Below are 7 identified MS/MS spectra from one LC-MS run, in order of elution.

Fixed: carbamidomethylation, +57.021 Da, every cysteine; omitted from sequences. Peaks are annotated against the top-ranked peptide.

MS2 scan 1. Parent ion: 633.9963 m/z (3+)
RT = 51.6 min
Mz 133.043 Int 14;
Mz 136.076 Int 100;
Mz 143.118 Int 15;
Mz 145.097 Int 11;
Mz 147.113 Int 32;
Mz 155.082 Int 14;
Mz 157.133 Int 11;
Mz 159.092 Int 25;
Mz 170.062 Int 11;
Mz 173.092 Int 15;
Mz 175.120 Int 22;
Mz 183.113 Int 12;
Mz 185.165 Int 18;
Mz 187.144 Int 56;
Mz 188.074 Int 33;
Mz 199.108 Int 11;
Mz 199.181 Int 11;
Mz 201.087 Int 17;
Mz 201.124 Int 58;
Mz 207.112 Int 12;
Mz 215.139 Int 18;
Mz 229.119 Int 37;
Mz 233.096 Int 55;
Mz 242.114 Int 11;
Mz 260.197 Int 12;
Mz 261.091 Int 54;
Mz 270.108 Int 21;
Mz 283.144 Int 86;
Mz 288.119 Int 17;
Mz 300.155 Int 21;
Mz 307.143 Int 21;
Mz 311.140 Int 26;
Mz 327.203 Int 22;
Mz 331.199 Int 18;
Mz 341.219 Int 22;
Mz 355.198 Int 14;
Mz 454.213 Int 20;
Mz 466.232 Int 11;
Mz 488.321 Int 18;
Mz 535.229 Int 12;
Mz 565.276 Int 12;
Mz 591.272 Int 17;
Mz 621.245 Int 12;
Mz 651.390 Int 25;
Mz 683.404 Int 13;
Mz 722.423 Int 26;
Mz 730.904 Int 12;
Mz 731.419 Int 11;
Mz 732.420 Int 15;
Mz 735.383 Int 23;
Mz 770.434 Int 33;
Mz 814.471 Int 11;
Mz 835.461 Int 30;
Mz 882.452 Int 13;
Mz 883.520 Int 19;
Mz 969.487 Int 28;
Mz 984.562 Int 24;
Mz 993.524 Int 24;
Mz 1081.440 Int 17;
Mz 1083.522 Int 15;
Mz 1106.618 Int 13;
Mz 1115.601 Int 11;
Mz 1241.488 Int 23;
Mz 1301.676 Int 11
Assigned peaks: y1 147.113, y7 835.461, y9 993.524, y10 1106.618, y14(2+) 730.904, b2 311.140, a2 283.144, PSG internal 242.114, PSGL internal 355.198, Imm-Y 136.076
Peptide candidates:
1. YFEPSGLLSAPHAFHVK (probable, 90%)
Modifications: none | Backbone bonds with an ion: 6 of 16 | Order taken from the database: Y1-F2, P4-L7, S9-A10, P11-V16

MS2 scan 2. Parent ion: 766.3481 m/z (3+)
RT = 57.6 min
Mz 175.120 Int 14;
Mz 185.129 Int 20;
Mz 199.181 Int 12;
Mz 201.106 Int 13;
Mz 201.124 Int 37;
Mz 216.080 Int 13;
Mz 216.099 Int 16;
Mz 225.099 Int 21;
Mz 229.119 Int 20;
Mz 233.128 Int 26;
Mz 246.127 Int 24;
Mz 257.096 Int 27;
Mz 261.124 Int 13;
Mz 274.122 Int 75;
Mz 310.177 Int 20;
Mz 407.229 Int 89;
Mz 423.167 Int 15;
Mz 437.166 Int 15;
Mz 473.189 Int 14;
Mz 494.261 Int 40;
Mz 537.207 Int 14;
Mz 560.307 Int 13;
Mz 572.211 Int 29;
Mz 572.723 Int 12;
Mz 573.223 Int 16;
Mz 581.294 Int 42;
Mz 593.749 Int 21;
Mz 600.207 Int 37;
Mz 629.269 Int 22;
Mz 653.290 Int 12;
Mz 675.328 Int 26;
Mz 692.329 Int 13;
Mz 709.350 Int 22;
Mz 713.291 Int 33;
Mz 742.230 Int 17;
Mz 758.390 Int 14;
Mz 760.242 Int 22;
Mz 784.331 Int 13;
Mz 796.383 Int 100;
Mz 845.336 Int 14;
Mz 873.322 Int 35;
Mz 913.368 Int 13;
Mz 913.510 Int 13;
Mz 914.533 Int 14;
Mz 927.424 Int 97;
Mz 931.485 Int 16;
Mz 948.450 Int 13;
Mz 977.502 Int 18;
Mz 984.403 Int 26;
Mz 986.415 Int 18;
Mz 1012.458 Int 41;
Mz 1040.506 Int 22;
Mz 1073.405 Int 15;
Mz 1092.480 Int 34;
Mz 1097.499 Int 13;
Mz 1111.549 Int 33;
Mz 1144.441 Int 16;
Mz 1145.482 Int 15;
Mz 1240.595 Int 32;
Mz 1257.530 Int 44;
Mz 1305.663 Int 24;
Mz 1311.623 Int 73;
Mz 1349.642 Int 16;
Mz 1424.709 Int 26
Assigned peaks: y2 310.177, y3 407.229, y4 494.261, y5 581.294, y6 709.350, y7 796.383, y8 927.424, y9 1040.506, y10 1111.549, y11 1240.595, y12 1311.623, y13 1424.709, y18(2+) 1012.458, y19(2+) 1092.480, b2 274.122, b7 873.322, b7(2+) 437.166, b8 986.415, b10(2+) 593.749, b11 1257.530, b11(2+) 629.269, y6-NH3 692.329, a2 246.127, IA internal 185.129, SQ internal 216.099, SH internal 225.099, PY-CO internal 233.128, PY internal 261.124
Peptide candidates:
1. ICMEDSHIAEAIMSQSSPYK (confident, 99%)
Modifications: only the fixed ones | Backbone bonds with an ion: 14 of 19 | Order taken from the database: M3-H7, Y19-K20

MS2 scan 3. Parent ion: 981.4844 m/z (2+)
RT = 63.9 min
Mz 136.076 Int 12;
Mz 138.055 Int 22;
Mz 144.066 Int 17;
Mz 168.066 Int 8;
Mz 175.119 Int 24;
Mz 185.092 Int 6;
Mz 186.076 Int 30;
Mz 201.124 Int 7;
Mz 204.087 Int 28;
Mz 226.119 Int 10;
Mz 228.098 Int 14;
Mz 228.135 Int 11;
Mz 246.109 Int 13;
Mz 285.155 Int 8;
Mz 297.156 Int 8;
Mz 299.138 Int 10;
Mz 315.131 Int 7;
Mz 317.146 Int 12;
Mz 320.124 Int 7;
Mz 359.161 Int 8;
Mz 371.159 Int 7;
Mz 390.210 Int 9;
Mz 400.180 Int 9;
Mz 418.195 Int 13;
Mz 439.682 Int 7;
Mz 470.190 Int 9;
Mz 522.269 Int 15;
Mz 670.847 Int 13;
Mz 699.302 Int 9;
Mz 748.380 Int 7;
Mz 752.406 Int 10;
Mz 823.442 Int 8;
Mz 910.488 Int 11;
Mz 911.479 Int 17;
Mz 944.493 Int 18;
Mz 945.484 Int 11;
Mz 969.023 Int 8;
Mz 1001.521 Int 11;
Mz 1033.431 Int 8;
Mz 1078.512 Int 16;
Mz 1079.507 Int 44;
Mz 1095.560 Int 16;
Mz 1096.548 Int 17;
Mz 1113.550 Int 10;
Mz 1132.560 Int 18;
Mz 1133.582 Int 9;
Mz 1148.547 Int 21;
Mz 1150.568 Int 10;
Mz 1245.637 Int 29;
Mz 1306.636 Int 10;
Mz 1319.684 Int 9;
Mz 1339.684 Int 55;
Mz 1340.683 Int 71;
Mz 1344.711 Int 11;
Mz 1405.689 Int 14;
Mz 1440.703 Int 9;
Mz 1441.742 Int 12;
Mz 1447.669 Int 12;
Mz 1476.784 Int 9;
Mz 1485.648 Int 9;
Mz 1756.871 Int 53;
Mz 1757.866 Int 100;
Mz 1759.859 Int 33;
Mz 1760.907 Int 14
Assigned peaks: y1 175.119, y4 522.269, y8 944.493, y10 1132.560, y11 1245.637, y12 1344.711, b3 315.131, b14 1440.703, b5-NH3 470.190, b7-H2O 699.302
Peptide candidates:
1. QDATAMVISTPPIDAFER (probable, 90%)
Modifications: none | Backbone bonds with an ion: 7 of 17 | Order taken from the database: Q1-A3, T4-M6, S9-T10, P11-D14, A15-E17

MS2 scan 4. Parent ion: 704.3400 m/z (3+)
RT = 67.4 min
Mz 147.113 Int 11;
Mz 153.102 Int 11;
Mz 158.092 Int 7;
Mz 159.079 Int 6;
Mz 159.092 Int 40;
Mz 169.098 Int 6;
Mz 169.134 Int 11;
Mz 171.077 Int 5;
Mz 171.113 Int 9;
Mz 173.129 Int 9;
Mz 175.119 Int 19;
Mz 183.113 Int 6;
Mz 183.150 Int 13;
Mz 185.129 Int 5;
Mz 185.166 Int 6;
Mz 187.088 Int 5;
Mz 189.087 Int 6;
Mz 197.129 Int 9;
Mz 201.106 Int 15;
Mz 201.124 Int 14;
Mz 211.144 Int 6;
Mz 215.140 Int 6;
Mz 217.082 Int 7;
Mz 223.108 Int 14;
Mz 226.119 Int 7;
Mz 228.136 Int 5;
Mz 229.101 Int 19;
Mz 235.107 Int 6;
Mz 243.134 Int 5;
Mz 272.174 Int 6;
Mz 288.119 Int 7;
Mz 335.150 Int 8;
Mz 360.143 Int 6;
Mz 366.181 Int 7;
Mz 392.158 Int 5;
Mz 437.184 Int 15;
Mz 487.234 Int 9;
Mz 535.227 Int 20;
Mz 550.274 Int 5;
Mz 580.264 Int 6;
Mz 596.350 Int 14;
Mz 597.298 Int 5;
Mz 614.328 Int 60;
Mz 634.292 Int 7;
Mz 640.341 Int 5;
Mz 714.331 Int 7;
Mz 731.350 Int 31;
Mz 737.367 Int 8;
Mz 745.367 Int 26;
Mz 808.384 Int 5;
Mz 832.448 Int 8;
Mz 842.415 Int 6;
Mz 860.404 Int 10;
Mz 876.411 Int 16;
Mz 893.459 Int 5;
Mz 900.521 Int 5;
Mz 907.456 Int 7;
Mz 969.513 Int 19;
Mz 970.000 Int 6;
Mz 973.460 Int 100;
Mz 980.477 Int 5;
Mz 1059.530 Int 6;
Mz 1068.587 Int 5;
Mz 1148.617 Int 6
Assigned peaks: y1 175.119, y5 614.328, y6 745.367, y7 876.411, y8 973.460, y8(2+) 487.234, b3 437.184, y1-NH3 158.092, y5-NH3 597.298, a2 223.108, PV-CO internal 169.134, ST-H2O internal 171.077, LS-CO internal 173.129, LS-H2O internal 183.113, IP-CO internal 183.150, AI internal 185.129, ST internal 189.087, PV internal 197.129, PM-CO internal 201.106, LS internal 201.124, IP internal 211.144, SE internal 217.082, PM internal 229.101, SEA internal 288.119, PMM internal 360.143, Imm-W 159.092
Peptide candidates:
1. SYWLSTSEAIPMMPVNER (probable, 90%)
Modifications: none | Backbone bonds with an ion: 6 of 17 | Order taken from the database: S1-W3, L4-I10, P14-E17

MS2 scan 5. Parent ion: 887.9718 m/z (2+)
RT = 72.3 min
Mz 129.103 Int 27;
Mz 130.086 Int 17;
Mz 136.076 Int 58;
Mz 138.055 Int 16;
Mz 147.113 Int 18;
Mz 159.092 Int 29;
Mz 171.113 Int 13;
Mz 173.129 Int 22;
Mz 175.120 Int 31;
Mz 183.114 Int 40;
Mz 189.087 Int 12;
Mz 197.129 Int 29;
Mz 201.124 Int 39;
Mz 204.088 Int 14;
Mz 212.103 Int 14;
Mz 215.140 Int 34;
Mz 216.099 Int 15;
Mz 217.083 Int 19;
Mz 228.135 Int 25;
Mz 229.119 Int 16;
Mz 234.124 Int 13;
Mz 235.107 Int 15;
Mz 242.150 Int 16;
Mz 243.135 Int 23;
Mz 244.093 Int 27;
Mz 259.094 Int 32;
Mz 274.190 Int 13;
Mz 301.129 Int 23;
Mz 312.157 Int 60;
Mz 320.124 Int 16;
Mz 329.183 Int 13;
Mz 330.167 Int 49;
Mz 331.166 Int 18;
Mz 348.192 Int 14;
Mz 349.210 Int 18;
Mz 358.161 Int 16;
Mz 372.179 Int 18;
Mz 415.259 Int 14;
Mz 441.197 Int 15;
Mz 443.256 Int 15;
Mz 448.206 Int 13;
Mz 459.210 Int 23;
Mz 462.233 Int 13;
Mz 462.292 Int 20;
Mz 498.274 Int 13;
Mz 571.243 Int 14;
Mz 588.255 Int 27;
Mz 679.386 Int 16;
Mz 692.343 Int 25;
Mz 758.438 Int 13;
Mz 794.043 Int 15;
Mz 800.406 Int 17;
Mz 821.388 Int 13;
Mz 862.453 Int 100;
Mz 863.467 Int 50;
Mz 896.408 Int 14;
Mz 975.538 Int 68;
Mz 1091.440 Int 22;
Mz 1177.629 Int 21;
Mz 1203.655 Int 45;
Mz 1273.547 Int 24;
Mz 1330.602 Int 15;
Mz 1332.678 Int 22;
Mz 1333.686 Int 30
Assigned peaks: y1 147.113, y3 349.210, y4 462.292, y6 692.343, y8 862.453, y9 975.538, y11 1203.655, y12 1332.678, b2 201.124, b3 330.167, b4 443.256, b7 800.406, y1-H2O 129.103, y1-NH3 130.086, b2-H2O 183.114, b3-H2O 312.157, a2 173.129, a4 415.259, EEV internal 358.161, EIE internal 372.179, SEIE internal 459.210, y12 iso1 1333.686
Peptide candidates:
1. ISEIEEVLGIDDLTTK (confident, 99%)
Modifications: none | Backbone bonds with an ion: 10 of 15 | Order taken from the database: I1-S2, E6-V7, G9-I10

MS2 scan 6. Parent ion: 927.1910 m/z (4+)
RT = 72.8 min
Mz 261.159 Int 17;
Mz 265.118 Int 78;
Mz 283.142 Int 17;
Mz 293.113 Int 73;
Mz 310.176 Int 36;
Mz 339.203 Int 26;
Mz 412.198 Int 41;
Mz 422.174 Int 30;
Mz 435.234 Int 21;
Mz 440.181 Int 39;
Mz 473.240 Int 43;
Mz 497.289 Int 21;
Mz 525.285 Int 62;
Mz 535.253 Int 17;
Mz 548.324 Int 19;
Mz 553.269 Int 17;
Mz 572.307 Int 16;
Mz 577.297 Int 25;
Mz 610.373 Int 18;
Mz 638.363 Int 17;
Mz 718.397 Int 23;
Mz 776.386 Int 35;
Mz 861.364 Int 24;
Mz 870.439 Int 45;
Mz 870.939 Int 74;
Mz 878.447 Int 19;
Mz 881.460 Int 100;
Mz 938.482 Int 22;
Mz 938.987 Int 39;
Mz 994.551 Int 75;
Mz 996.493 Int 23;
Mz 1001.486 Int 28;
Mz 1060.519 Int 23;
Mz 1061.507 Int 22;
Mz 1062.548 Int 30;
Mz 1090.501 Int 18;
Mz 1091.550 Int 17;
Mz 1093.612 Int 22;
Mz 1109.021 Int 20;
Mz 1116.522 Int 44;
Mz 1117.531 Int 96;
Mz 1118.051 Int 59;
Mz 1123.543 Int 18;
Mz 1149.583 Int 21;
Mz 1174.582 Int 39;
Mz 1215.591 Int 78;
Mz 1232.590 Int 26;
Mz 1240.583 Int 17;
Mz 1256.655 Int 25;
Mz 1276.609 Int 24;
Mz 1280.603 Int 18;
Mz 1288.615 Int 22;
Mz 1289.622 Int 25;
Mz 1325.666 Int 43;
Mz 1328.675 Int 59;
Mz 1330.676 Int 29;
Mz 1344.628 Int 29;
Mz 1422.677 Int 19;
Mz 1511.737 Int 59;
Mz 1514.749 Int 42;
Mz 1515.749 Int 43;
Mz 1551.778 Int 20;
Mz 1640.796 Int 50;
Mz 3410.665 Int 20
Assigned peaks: y5 577.297, y8 878.447, y12 1256.655, y15 1551.778, y15(2+) 776.386, y17(2+) 881.460, y18(2+) 938.482, y20(2+) 1060.519, y21(2+) 1117.531, y24(2+) 1288.615, b2 293.113, b3 440.181, b4 553.269, y21-NH3(2+) 1109.021, b3-H2O 422.174, b4-H2O 535.253, a2 265.118, y18(2+) iso1 938.987
Peptide candidates:
1. EYFLANTYQNDINEDNPLGTHGHLAMAVGELMK (probable, 90%)
Modifications: none | Backbone bonds with an ion: 12 of 32 | Order taken from the database: E1-Y2, A5-Q9, N10-I12, E14-D15, P17-L18, G19-H21, G22-A25, M26-V28, G29-K33

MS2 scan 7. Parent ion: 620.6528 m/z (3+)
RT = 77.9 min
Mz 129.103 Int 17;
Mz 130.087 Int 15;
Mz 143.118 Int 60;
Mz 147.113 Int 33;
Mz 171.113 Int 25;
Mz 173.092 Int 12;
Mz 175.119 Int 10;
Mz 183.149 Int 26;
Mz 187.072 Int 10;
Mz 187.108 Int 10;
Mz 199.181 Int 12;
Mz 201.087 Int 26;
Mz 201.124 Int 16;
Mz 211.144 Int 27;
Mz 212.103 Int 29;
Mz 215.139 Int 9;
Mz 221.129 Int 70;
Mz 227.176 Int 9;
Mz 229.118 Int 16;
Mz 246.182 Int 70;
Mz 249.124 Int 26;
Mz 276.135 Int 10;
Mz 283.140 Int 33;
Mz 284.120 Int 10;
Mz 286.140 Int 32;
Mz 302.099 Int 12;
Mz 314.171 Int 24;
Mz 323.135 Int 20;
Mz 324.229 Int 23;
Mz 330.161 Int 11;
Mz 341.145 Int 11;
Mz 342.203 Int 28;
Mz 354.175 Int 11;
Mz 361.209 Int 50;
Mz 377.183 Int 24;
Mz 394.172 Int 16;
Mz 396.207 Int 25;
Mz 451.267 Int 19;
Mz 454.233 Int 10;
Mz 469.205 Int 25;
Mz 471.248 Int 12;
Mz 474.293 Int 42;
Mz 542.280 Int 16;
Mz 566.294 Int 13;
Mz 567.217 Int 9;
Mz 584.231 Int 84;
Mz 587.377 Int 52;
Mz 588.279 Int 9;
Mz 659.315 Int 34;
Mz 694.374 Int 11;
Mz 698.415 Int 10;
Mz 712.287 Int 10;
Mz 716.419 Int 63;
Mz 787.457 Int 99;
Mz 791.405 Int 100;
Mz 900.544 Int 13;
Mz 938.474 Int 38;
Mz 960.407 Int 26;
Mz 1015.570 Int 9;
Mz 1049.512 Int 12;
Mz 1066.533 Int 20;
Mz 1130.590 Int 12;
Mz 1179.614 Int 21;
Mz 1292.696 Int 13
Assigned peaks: y1 147.113, y2 246.182, y3 361.209, y4 474.293, y5 587.377, y6 716.419, y7 787.457, y8 900.544, y9 1015.570, y10 1130.590, b2 249.124, b3 377.183, b5 588.279, b6 659.315, b9 960.407, y1-H2O 129.103, y1-NH3 130.087, y6-H2O 698.415, a2 221.129, PNA internal 283.140, ADD internal 302.099, LAE internal 314.171, LLD internal 342.203, PNAA internal 354.175, PNAAD internal 469.205, ELLD internal 471.248, PNAADD internal 584.231
Peptide candidates:
1. TFQPNAADDLAELLDVK (confident, 99%)
Modifications: none | Backbone bonds with an ion: 14 of 16 | Order taken from the database: T1-F2, P4-N5

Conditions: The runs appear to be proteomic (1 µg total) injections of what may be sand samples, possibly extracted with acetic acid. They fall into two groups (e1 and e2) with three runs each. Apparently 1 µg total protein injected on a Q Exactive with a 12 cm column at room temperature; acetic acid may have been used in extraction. The peptides come from proteins digested with trypsin. MS2 fragmentation method: HCD.